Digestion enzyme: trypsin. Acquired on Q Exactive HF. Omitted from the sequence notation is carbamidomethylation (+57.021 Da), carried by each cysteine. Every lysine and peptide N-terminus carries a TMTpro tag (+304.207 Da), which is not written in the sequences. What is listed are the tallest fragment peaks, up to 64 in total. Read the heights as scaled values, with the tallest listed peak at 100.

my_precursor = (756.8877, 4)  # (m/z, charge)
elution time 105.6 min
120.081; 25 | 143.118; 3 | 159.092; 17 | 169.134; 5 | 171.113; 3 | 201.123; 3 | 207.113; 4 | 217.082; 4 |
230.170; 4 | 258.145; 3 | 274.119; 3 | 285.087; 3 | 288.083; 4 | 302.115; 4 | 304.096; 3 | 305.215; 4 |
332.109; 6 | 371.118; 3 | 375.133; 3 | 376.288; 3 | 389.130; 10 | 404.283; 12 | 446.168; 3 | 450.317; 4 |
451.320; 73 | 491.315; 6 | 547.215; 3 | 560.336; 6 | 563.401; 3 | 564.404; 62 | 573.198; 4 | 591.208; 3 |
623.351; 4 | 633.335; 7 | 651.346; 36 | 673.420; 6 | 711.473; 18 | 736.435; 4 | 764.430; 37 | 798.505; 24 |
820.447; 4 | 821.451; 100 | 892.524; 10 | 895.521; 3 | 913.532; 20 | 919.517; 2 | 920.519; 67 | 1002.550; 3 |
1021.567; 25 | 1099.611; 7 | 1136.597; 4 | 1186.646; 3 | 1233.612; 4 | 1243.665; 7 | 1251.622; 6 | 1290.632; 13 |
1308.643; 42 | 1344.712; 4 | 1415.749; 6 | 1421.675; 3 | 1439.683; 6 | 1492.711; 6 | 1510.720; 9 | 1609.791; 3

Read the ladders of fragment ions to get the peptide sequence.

The neutral mass calculated from the precursor m/z 756.8877 and charge 4+ is 3023.522 Da.

y series | from C-terminus | start H2O + H+ (19.018):
y1 451.320: +432.302 = K(+304.21)
y2 564.404: +113.084 = L/I
y3 711.473: +147.069 = F
y4 798.505: +87.032 = S
y5 913.532: +115.027 = D
y6 1099.611: +186.079 = W
y7 1186.646: +87.035 = S
y8 1243.665: +57.019 = G
y9 1344.712: +101.047 = T
y10 1415.749: +71.037 = A
Gap from the last y ion to MH+: 1608.78 = an unread stretch

Take a proton (1.007) as the start and read the b series from the N-terminus:
b1 404.283: +403.276 = V with the terminal +304.21
b2 491.315: +87.032 = S
b3 651.346: +160.031 = C(+57.02)
b4 764.430: +113.084 = L/I
b5 821.451: +57.021 = G
b6 920.519: +99.068 = V
b7 1021.567: +101.048 = T
b8 1136.597: +115.030 = D
b9 1251.622: +115.025 = D
b10 1308.643: +57.021 = G
b11 1439.683: +131.040 = M
b12 1510.720: +71.037 = A
b13 1609.791: +99.071 = V

Matched to VSCLGVTDDGMAVATGSWDSFLK, 3023.523 Da calc. These steps cannot tell L from I.

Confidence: high
Fragment annotation: 120.081 immonium F, 143.118 internal LG-CO, 159.092 immonium W, 171.113 internal LG, 201.123 internal VT, 217.082 internal TD, 258.145 internal GVT, 274.119 internal SW, 288.083 internal DDG, 302.115 internal WD, 304.096 internal DGM, 305.215 intact tag, 332.109 internal TDD, 375.133 internal DGMA, 376.288 a1, 389.130 internal TDDG, 404.283 b1, 446.168 internal GSWD, 451.320 y1, 491.315 b2, 564.404 y2, 623.351 a3, 633.335 b3-H2O, 651.346 b3, 711.473 y3, 736.435 a4, 764.430 b4, 798.505 y4, 821.451 b5, 892.524 a6, 895.521 y5-H2O, 913.532 y5, 920.519 b6, 1021.567 b7, 1099.611 y6, 1136.597 b8, 1186.646 y7, 1233.612 b9-H2O, 1243.665 y8, 1251.622 b9, 1290.632 b10-H2O, 1308.643 b10, 1344.712 y9, 1415.749 y10, 1421.675 b11-H2O, 1439.683 b11, 1492.711 b12-H2O, 1510.720 b12, 1609.791 b13